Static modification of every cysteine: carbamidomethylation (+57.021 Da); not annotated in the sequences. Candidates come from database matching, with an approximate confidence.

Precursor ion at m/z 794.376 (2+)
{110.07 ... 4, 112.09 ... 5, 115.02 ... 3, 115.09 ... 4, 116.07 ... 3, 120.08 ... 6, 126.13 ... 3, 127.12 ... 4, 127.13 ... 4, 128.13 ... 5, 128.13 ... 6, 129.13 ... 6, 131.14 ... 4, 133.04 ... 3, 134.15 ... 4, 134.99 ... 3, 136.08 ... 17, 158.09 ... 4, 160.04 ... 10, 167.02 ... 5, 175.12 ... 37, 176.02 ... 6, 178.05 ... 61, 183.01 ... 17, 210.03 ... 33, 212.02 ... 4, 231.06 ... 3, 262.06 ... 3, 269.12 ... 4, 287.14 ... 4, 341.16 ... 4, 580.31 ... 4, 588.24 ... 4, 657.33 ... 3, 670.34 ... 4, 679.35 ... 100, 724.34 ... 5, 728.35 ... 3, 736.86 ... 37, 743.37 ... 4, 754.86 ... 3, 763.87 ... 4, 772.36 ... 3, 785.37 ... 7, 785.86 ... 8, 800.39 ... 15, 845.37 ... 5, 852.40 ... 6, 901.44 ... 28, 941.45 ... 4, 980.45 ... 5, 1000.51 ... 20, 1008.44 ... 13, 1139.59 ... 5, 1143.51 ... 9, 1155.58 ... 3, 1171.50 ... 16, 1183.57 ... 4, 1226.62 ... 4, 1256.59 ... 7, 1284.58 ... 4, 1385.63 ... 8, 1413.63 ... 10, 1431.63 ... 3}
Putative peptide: DDGGSRVTGYYIER - 99%
PTMs: none
Formula: C67H102N20O25
Cleavages seen: 10 of 13
Protein match: Titin (Ttn, A2ASS6)
Precursor neutral mass: 1586.737 Da
Annotated peaks:
{110.07 ... 4 <none>, 112.09 ... 5 <Imm-R-NH3>, 115.02 ... 3 <none>, 115.09 ... 4 <none>, 116.07 ... 3 <none>, 120.08 ... 6 <none>, 126.13 ... 3 <none>, 127.12 ... 4 <none>, 127.13 ... 4 <none>, 128.13 ... 5 <none>, 128.13 ... 6 <none>, 129.13 ... 6 <none>, 131.14 ... 4 <none>, 133.04 ... 3 <none>, 134.15 ... 4 <none>, 134.99 ... 3 <none>, 136.08 ... 17 <Imm-Y>, 158.09 ... 4 <y1-NH3>, 160.04 ... 10 <none>, 167.02 ... 5 <none>, 175.12 ... 37 <y1>, 176.02 ... 6 <none>, 178.05 ... 61 <none>, 183.01 ... 17 <none>, 210.03 ... 33 <none>, 212.02 ... 4 <none>, 231.06 ... 3 <b2>, 262.06 ... 3 <none>, 269.12 ... 4 <none>, 287.14 ... 4 <y2-NH3>, 341.16 ... 4 <none>, 580.31 ... 4 <y4>, 588.24 ... 4 <b6>, 657.33 ... 3 <none>, 670.34 ... 4 <y12-H2O 2+>, 679.35 ... 100 <y12 2+>, 724.34 ... 5 <none>, 728.35 ... 3 <y13-NH3 2+>, 736.86 ... 37 <y13 2+>, 743.37 ... 4 <y5>, 754.86 ... 3 <none>, 763.87 ... 4 <none>, 772.36 ... 3 <none>, 785.37 ... 7 <p-H2O 2+>, 785.86 ... 8 <p-NH3 2+>, 800.39 ... 15 <y6>, 845.37 ... 5 <b9>, 852.40 ... 6 <none>, 901.44 ... 28 <y7>, 941.45 ... 4 <none>, 980.45 ... 5 <a10>, 1000.51 ... 20 <y8>, 1008.44 ... 13 <b10>, 1139.59 ... 5 <y9-NH3>, 1143.51 ... 9 <a11>, 1155.58 ... 3 <none>, 1171.50 ... 16 <b11>, 1183.57 ... 4 <none>, 1226.62 ... 4 <y10-NH3>, 1256.59 ... 7 <a12>, 1284.58 ... 4 <b12>, 1385.63 ... 8 <a13>, 1413.63 ... 10 <b13>, 1431.63 ... 3 <none>}

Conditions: Species in the dataset: Acyrthosiphon pisum and Mus musculus. Sample conditions: material: tissue membrane protein fraction (pooled TMT mix of six tissues); tmt channels: kidney, heart, brain, liver, brown adipose tissue, white adipose tissue (2 replicates each), tissue mixture; extract: SDC-ACE enriched de-palmitoylated peptides; method: TMTpro labelling, high pH RP fractionation, Orbitrap Exploris 480, HCD; fraction: high pH fraction 01. The peptides come from proteins digested with trypsin. How were the ions fragmented? By HCD.